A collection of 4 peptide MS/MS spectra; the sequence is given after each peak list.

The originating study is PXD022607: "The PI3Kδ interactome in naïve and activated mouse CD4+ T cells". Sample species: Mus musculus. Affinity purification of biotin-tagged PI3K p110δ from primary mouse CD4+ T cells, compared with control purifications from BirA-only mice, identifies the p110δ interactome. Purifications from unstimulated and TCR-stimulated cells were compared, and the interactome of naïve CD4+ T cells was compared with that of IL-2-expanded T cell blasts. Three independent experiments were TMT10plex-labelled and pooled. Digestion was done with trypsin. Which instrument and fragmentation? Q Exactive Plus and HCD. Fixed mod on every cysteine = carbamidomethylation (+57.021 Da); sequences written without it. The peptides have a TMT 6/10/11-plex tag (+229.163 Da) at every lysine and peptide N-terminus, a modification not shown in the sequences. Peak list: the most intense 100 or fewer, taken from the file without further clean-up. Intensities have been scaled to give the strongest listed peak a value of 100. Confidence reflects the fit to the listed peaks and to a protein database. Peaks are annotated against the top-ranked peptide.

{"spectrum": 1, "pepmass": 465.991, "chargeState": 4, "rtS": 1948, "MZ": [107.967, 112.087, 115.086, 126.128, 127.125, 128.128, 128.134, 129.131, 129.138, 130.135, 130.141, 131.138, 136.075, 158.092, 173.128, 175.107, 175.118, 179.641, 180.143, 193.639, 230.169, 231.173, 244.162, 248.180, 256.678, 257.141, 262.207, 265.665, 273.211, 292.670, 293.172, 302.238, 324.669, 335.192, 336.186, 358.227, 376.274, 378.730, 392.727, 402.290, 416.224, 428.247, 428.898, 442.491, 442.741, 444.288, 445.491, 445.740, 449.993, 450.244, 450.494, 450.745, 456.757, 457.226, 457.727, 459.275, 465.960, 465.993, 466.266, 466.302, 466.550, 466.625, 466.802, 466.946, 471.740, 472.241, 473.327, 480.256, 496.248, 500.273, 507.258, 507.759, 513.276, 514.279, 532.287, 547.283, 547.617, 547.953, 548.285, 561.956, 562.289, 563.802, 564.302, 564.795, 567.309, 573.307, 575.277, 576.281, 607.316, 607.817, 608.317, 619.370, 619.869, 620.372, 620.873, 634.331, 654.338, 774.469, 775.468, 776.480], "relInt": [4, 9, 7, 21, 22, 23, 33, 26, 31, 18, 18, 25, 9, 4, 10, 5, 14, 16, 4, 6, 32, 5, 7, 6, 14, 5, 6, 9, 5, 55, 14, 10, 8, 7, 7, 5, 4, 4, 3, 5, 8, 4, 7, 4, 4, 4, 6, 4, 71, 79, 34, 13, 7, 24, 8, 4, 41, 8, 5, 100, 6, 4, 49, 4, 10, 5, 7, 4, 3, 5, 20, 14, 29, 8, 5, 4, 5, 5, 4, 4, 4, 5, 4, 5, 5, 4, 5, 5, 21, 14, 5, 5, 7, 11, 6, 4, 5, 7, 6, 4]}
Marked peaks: 175.118 (y1); 416.224 (y4); 513.276 (y5); 257.141 (y5++); 335.192 (y6++); 471.740 (y9++); 507.258 (y10++); 563.802 (y11++); 607.316 (y12++); 193.639 (b1++); 324.669 (b3++); 158.092 (y1-NH3); 496.248 (y5-NH3); 449.993 (p-CH4SO++++); 465.993 (p++++); 112.087 (Imm-R-NH3); 230.169 (tag ion); 126.128 (reporter ion); 127.125 (reporter ion); 128.128 (reporter ion); 128.134 (reporter ion); 129.131 (reporter ion); 129.138 (reporter ion); 130.135 (reporter ion); 130.141 (reporter ion); 131.138 (reporter ion); 231.173 (tag ion isotope); 450.244 (p-CH4SO++++ isotope); 450.494 (p-CH4SO++++ 2nd isotope); 450.745 (p-CH4SO++++ 3rd isotope); 472.241 (y9++ isotope); 507.759 (y10++ isotope); 514.279 (y5 isotope); 564.302 (y11++ isotope); 607.817 (y12++ isotope); 608.317 (y12++ 2nd isotope)
Peptide: RM(+15.99)DSIAGSERPGPSR [99%]

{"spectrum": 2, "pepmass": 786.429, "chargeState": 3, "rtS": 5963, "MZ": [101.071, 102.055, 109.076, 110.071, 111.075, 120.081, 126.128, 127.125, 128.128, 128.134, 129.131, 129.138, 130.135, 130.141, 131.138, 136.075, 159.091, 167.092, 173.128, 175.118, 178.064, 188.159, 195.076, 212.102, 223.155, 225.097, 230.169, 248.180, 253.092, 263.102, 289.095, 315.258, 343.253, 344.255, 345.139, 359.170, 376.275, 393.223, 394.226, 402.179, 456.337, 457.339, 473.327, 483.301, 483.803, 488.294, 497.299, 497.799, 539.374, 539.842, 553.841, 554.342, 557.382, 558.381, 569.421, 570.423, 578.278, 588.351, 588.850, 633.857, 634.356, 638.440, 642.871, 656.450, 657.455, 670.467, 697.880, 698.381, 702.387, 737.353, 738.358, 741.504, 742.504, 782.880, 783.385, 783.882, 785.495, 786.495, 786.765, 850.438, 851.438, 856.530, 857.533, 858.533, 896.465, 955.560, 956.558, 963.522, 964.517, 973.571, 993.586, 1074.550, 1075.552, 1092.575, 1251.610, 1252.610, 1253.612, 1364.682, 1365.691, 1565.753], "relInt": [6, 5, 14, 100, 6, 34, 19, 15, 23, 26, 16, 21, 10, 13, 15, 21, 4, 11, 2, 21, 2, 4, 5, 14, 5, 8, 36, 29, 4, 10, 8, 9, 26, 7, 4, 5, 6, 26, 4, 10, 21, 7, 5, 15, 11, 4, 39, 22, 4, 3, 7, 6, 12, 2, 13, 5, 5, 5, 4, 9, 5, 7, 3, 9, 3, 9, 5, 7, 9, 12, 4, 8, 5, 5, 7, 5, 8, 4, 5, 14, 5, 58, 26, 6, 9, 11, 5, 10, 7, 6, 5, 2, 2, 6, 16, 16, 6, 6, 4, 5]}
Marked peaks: 175.118 (y1); 393.223 (y3); 737.353 (y6); 850.438 (y7); 963.522 (y8); 1251.610 (y10); 1364.682 (y11); 343.253 (b1); 456.337 (b2); 557.382 (b3); 670.467 (b4); 741.504 (b5); 856.530 (b6); 993.586 (b7); 497.299 (b7++); 553.841 (b8++); 633.857 (b9++); 697.880 (b10++); 1074.550 (y9-NH3); 539.374 (b3-H2O); 488.294 (b7-H2O++); 315.258 (a1); 225.097 (DH-CO internal); 253.092 (DH internal); 263.102 (DF internal); 289.095 (CQ internal); 345.139 (TQD internal); 402.179 (ICQ internal); 101.071 (Imm-Q); 110.071 (Imm-H); 120.081 (Imm-F); 230.169 (tag ion); 126.128 (reporter ion); 127.125 (reporter ion); 128.128 (reporter ion); 128.134 (reporter ion); 129.131 (reporter ion); 129.138 (reporter ion); 130.135 (reporter ion); 130.141 (reporter ion); 131.138 (reporter ion); 111.075 (Imm-H isotope); 344.255 (b1 isotope); 394.226 (y3 isotope); 457.339 (b2 isotope); 497.799 (b7++ isotope); 554.342 (b8++ isotope); 558.381 (b3 isotope); 634.356 (b9++ isotope); 698.381 (b10++ isotope); 738.358 (y6 isotope); 742.504 (b5 isotope); 851.438 (y7 isotope); 857.533 (b6 isotope); 858.533 (b6 2nd isotope); 964.517 (y8 isotope); 1075.552 (y9-NH3 isotope); 1252.610 (y10 isotope); 1253.612 (y10 2nd isotope); 1365.691 (y11 isotope)
Peptide: LITLADHICQIITQDFAR [99%]

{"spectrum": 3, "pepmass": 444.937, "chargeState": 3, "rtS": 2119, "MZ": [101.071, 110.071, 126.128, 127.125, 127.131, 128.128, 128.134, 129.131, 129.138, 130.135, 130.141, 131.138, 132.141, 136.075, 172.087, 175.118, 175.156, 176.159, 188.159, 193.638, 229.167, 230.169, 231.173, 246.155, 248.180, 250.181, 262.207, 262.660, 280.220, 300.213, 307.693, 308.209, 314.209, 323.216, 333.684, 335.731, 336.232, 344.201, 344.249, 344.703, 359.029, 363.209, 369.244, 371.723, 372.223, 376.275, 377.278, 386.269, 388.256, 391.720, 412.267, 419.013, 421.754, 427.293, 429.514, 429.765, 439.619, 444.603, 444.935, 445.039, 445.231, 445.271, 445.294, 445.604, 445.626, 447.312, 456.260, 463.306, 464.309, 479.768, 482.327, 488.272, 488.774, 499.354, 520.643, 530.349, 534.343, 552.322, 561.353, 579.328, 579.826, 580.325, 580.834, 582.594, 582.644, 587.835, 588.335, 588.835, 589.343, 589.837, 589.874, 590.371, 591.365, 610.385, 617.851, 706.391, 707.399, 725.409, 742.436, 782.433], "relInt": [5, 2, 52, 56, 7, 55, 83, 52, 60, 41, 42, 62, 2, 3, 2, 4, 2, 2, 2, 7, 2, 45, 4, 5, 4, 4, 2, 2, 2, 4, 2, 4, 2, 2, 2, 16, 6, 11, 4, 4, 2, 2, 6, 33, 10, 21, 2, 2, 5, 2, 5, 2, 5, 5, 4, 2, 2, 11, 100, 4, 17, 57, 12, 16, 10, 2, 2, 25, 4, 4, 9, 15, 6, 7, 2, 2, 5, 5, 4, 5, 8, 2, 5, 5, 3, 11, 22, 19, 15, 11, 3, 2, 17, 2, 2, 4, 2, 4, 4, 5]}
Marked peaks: 376.275 (y1); 463.306 (y2); 534.343 (y3); 591.365 (y4); 706.391 (y5); 386.269 (b1); 193.638 (b1++); 499.354 (b2); 250.181 (b2++); 314.209 (b3++); 742.436 (b4); 371.723 (b4++); 445.294 (y2-H2O); 482.327 (b2-NH3); 610.385 (b3-NH3); 725.409 (b4-NH3); 363.209 (b4-NH3++); 782.433 (b5-NH3); 391.720 (b5-NH3++); 444.935 (p+++); 101.071 (Imm-Q); 230.169 (tag ion); 126.128 (reporter ion); 127.125 (reporter ion); 127.131 (reporter ion); 128.128 (reporter ion); 128.134 (reporter ion); 129.131 (reporter ion); 129.138 (reporter ion); 130.135 (reporter ion); 130.141 (reporter ion); 131.138 (reporter ion); 132.141 (reporter ion isotope); 231.173 (tag ion isotope); 372.223 (b4++ isotope); 377.278 (y1 isotope); 445.271 (p+++ isotope); 445.604 (p+++ 2nd isotope); 464.309 (y2 isotope); 707.399 (y5 isotope)
Peptide: RLQDGASK [99%]

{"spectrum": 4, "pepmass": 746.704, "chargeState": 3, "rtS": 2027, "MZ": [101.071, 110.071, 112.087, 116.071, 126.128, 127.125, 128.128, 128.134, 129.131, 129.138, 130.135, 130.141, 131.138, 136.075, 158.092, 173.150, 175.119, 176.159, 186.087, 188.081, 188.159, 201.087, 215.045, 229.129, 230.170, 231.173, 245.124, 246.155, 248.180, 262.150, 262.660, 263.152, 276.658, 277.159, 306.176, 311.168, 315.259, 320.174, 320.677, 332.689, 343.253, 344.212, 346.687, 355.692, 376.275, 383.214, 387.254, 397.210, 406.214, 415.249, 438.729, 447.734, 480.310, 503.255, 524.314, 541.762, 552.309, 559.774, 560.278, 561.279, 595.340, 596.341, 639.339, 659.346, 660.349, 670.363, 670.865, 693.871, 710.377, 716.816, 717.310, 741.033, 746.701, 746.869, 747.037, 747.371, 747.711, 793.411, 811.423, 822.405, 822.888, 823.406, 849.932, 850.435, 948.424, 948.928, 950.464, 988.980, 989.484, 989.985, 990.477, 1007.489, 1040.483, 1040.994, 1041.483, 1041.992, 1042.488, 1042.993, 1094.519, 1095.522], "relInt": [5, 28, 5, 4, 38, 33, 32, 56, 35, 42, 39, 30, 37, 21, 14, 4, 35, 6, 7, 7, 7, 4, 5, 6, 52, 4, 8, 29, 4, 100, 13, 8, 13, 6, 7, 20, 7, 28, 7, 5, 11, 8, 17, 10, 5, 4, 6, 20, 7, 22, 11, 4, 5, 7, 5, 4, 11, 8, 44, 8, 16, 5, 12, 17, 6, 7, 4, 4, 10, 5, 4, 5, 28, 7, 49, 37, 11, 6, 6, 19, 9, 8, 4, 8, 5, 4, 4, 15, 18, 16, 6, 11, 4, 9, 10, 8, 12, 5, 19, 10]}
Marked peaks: 175.119 (y1); 262.150 (y2); 948.424 (y14++); 343.253 (b1); 480.310 (b2); 595.340 (b3); 670.363 (b7++); 849.932 (b11++); 988.980 (b13++); 158.092 (y1-NH3); 245.124 (y2-NH3); 315.259 (a1); 741.033 (p-NH3+++); 746.701 (p+++); 110.071 (Imm-H); 112.087 (Imm-R-NH3); 136.075 (Imm-Y); 230.170 (tag ion); 126.128 (reporter ion); 127.125 (reporter ion); 128.128 (reporter ion); 128.134 (reporter ion); 129.131 (reporter ion); 129.138 (reporter ion); 130.135 (reporter ion); 130.141 (reporter ion); 131.138 (reporter ion); 231.173 (tag ion isotope); 263.152 (y2 isotope); 596.341 (b3 isotope); 670.865 (b7++ isotope); 747.037 (p+++ isotope); 747.371 (p+++ 2nd isotope); 747.711 (p+++ 3rd isotope); 850.435 (b11++ isotope); 948.928 (y14++ isotope); 989.484 (b13++ isotope); 989.985 (b13++ 2nd isotope)
Peptide: LHDEKEETSGNYDSR [99%]